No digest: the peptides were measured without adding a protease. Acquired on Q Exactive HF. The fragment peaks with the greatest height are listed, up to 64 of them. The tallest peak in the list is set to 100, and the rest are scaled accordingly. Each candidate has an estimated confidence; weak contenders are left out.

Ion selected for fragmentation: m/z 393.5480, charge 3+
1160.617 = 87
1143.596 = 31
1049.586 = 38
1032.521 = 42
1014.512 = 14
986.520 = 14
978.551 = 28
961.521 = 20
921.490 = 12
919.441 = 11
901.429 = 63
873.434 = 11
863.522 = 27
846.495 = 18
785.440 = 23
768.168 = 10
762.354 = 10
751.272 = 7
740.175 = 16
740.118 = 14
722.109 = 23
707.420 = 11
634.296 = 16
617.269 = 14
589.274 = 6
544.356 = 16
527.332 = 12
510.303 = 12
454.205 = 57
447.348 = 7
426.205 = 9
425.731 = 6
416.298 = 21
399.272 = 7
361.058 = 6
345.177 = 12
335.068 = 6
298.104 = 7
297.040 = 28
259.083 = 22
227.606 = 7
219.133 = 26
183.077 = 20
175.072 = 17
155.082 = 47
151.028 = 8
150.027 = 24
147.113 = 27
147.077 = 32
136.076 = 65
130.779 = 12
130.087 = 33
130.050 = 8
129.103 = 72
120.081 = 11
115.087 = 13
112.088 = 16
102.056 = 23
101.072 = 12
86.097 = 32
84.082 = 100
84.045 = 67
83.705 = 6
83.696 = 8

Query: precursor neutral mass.
M = (m/z − 1.00728) × 3 = 1177.622 Da.

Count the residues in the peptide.
The peptide has 9 residues.

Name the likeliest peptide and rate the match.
{"EADRYQRLK": "99%"}

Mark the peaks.
imm(E-H2O) (84.045), imm(K-NH3) (84.082), imm(L/I) (86.097), imm(Q) (101.072), a(1) (102.056), imm(R-NH3) (112.088), y(1)-H2O (129.103), y(1)-NH3 (130.087), imm(Y) (136.076), y(1) (147.113), b(2)-H2O (183.077), b(4)-H2O++ (227.606), b(3)-H2O (298.104), y(3)-NH3 (399.272), y(3) (416.298), b(4)-H2O (454.205), y(4)-NH3 (527.332), y(4) (544.356), b(5)-H2O (617.269), y(5) (707.420), y(6)-NH3 (846.495), y(6) (863.522), b(7)-H2O (901.429), b(7) (919.441), y(7)-NH3 (961.521), y(7) (978.551), b(8)-H2O (1014.512), b(8) (1032.521), y(8) (1049.586)

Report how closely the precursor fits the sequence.
The mass error is +1.5 ppm, as the calculated m/z is 393.5474.

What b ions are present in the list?
b7 and b8.

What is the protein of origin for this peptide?
Structural maintenance of chromosomes protein 1A (SMC1A, Q14683), residues 205 to 213.

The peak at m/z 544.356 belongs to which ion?
The ion y(4) accounts for m/z 544.356: the last 4 residues (QRLK), charge 1+.